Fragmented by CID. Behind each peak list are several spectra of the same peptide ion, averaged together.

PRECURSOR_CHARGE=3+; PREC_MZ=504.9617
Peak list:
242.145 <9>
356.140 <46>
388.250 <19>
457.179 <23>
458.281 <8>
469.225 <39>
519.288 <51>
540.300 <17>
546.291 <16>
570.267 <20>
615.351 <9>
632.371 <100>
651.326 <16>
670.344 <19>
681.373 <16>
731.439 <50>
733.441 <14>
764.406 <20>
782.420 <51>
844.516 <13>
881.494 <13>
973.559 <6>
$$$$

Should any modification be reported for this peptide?
No, none.

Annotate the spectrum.
* 242.145 = internal-LQ
* 356.140 = internal-PEE
* 388.250 = y3
* 457.179 = internal-TPEE
* 469.225 = internal-PEEL
* 519.288 = y4
* 540.300 = b5
* 615.351 = y5-NH3
* 632.371 = y5
* 651.326 = b6-H2O
* 681.373 = internal-PEELVL
* 731.439 = y6
* 764.406 = b7-H2O
* 782.420 = b7
* 844.516 = y7
* 881.494 = b8
* 973.559 = y8

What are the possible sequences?
  LVTPEELVLMLQK (confidence 0.99)